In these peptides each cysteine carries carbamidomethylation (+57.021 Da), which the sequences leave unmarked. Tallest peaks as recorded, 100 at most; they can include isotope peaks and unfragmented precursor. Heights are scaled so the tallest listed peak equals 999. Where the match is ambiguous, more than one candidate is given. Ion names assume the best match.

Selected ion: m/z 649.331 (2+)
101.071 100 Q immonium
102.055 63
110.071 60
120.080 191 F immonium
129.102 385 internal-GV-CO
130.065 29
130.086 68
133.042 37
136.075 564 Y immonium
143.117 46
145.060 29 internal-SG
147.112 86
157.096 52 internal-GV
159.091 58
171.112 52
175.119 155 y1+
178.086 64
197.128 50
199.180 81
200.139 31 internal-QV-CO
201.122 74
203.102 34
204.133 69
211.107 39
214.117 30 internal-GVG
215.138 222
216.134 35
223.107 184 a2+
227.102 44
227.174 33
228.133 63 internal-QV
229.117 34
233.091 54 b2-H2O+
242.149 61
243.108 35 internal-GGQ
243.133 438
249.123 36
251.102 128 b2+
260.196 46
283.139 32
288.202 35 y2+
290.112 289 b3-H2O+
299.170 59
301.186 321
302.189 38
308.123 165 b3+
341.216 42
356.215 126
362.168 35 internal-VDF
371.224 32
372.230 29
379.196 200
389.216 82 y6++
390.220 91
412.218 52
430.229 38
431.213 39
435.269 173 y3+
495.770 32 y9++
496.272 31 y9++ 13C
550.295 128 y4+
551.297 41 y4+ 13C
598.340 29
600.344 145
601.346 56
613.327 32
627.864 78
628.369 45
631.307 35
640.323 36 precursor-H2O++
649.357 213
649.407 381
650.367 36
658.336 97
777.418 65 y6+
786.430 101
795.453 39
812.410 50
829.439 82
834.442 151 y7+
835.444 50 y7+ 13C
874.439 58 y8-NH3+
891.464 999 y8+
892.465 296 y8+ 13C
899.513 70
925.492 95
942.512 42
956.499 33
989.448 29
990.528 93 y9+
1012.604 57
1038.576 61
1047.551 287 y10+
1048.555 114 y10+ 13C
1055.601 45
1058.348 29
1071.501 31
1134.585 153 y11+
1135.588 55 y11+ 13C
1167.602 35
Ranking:
  YSGVGGQVDFLR (99%)
PTMs: none; Formula: C58H88N16O18; Calculated mass: 1296.6463 Da; Matched intensity: 52%; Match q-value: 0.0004; Protein match: Uncharacterized protein LOC116288363 (LOC116288363, A0A6P8H3P5); Observed mass: 1296.647 Da

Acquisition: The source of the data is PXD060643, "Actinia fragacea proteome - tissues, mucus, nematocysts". The sample material stems from Actinia fragacea. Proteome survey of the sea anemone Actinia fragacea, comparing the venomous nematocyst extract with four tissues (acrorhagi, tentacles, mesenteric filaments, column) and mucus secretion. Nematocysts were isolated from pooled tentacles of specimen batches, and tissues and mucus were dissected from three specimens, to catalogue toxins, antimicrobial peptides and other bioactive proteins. The sample: extract: SDT buffer protein extract, trypsin digest. Digest: trypsin. The peptides were measured on Q Exactive HF.